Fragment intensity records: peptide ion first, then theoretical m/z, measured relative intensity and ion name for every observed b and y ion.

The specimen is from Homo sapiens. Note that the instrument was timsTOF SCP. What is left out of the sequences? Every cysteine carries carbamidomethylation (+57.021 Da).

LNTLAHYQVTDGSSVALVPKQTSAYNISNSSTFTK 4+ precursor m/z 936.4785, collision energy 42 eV
228.134 41 b(2)
248.160 44 y(2)
329.182 27 b(3)
395.229 41 y(3)
496.277 26 y(4)
549.775 46 y(10) 2+
571.304 40 b(10) 2+
583.309 47 y(5)
631.307 26 y(11) 2+
650.362 16 b(6)
657.328 32 b(12) 2+
670.341 22 y(6)
700.844 54 b(13) 2+
744.360 100 b(14) 2+
784.384 67 y(7)
813.425 39 b(7)
824.894 40 y(15) 2+
829.413 41 b(16) 2+
871.416 26 y(8)
935.489 32 b(18) 2+
937.468 54 y(17) 2+
941.484 57 b(8)
1098.543 37 y(10)
1419.675 17 y(13)

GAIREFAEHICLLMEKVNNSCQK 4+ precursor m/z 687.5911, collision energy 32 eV
242.150 36 b(3)
398.251 34 b(4)
425.198 42 y(7) 2+
435.202 29 y(3)
489.245 100 y(8) 2+
506.254 77 b(9) 2+
522.234 23 y(4)
562.796 28 b(10) 2+
619.287 27 y(10) 2+
636.277 23 y(5)
642.811 86 b(11) 2+
674.362 16 b(6)
675.829 17 y(11) 2+
699.353 26 b(12) 2+
732.371 15 y(12) 2+
745.399 49 b(7)
750.320 36 y(6)
755.895 71 b(13) 2+
812.386 31 y(13) 2+
849.388 31 y(7)
868.928 30 y(14) 2+
874.442 54 b(8)
885.937 27 b(15) 2+
949.984 25 b(16) 2+
1011.501 21 b(9)
1106.526 26 y(9)

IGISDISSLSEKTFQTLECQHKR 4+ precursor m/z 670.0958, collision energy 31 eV
284.197 92 b(3)
371.229 20 b(4)
440.273 58 y(3)
486.256 31 b(5)
536.272 88 y(8) 2+
568.331 54 y(4)
724.359 100 y(11) 2+
728.362 62 y(5)
773.404 37 b(8)
788.407 71 y(12) 2+
857.405 22 y(6)
896.444 56 y(14) 2+
970.489 31 y(7)
996.502 48 y(16) 2+
1040.018 24 y(17) 2+
1096.560 18 y(18) 2+

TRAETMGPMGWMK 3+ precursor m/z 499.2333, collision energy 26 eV
258.156 70 b(2)
278.153 58 y(2)
329.193 65 b(3)
345.666 100 b(6) 2+
375.177 80 y(6) 2+
458.236 62 b(4)
464.233 81 y(3)
521.254 50 y(4)
559.283 71 b(5)
652.295 80 y(5)
690.324 36 b(6)
747.345 67 b(7)
749.347 28 y(6)
806.369 82 y(7)
844.398 11 b(8)
937.409 47 y(8)

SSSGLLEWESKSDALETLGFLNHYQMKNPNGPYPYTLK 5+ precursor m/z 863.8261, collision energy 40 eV
319.125 77 b(4)
361.245 66 y(3)
432.209 27 b(5)
545.293 58 b(6)
575.301 58 y(10) 2+
621.361 94 y(5)
632.322 37 y(11) 2+
674.336 33 b(7)
703.825 100 b(13) 2+
761.890 69 y(13) 2+
784.424 43 y(6)
860.415 43 b(8)
881.477 26 y(7)
907.451 95 y(15) 2+
938.498 79 y(8)
1089.544 46 y(18) 2+
1126.060 66 b(21) 2+
1163.078 47 y(19) 2+
1204.584 13 b(11)

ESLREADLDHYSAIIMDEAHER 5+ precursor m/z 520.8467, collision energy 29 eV
256.632 45 y(4) 2+
321.154 72 y(5) 2+
441.220 28 y(3)
457.733 83 b(8) 2+
500.729 85 y(8) 2+
512.258 35 y(4)
583.775 100 b(10) 2+
615.310 58 b(5)
641.300 60 y(5)
756.327 52 y(6)
801.374 99 b(7)
887.368 41 y(7)

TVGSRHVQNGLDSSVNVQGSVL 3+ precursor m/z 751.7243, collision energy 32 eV
231.170 36 y(2)
318.202 23 y(3)
369.206 37 b(7) 2+
433.236 34 b(8) 2+
490.257 33 b(9) 2+
501.278 17 b(5)
503.282 28 y(5)
518.768 47 b(10) 2+
575.310 51 b(11) 2+
602.351 5 y(6)
632.823 28 b(12) 2+
638.337 38 b(6)
676.339 38 b(13) 2+
716.394 5 y(7)
719.855 47 b(14) 2+
737.405 14 b(7)
769.390 21 b(15) 2+
826.411 100 b(16) 2+
865.464 5 b(8)
875.945 55 b(17) 2+
876.947 43 y(17) 2+
939.974 66 b(18) 2+
968.485 7 b(19) 2+
998.514 25 y(19) 2+
1012.001 29 b(20) 2+
1061.535 14 b(21) 2+
1149.612 38 b(11)

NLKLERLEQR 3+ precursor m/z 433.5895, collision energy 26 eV
273.156 15 y(4) 2+
303.178 28 y(2)
351.206 37 y(5) 2+
415.728 31 y(6) 2+
432.220 14 y(3)
434.274 32 b(7) 2+
469.313 18 b(4)
472.270 100 y(7) 2+
498.795 13 b(8) 2+
536.317 89 y(8) 2+
545.304 9 y(4)
592.859 23 y(9) 2+
598.356 16 b(5)
701.405 10 y(5)

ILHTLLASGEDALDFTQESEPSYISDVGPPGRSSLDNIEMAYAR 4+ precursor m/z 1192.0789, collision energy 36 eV
409.219 33 y(3)
480.257 88 y(4)
575.809 69 b(11) 2+
578.366 54 b(5)
611.297 53 y(5)
611.327 35 b(12) 2+
667.869 68 b(13) 2+
691.450 100 b(6)
725.383 50 b(14) 2+
740.340 59 y(6)
762.487 52 b(7)
798.917 73 b(15) 2+
849.441 68 b(16) 2+
849.519 41 b(8)
853.424 52 y(7)
888.939 39 y(16) 2+
913.470 30 b(17) 2+
917.449 41 y(17) 2+
966.983 53 y(18) 2+
977.991 65 b(18) 2+
1021.508 50 b(19) 2+
1068.013 54 y(20) 2+
1086.029 25 b(20) 2+
1124.555 33 y(21) 2+
1150.610 25 b(11)
1195.578 38 y(10)
1221.647 36 b(12)
1298.129 41 y(24) 2+
1316.145 65 b(24) 2+
1334.731 32 b(13)

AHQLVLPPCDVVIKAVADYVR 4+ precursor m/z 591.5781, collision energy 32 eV
209.103 50 b(2)
274.187 42 y(2)
337.162 58 b(3)
437.251 50 y(3)
450.246 33 b(4)
461.261 28 y(8) 2+
517.803 43 y(9) 2+
549.314 100 b(5)
552.278 30 y(4)
567.338 35 y(10) 2+
616.872 37 y(11) 2+
623.315 34 y(5)
662.398 23 b(6)
722.383 54 y(6)
754.401 34 y(13) 2+
793.420 30 y(7)
802.927 51 y(14) 2+
851.453 35 y(15) 2+
921.515 20 y(8)
1034.599 11 y(9)

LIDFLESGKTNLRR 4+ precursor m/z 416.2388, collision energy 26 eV
330.201 100 y(5) 2+
342.202 30 b(3)
394.248 51 y(6) 2+
444.304 23 y(3)
466.275 22 y(8) 2+
502.277 21 b(9) 2+
530.797 52 y(9) 2+
587.339 55 y(10) 2+
602.355 71 b(5)
609.822 60 b(11) 2+
659.395 57 y(5)
660.873 74 y(11) 2+
718.386 49 y(12) 2+
844.511 38 y(7)

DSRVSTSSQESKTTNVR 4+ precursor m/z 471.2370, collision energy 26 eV
458.236 40 b(4)
467.751 100 y(8) 2+
489.278 42 y(4)
545.268 45 b(5)
590.326 60 y(5)
646.315 83 b(6)
718.421 59 y(6)
733.348 29 b(7)
934.495 18 y(8)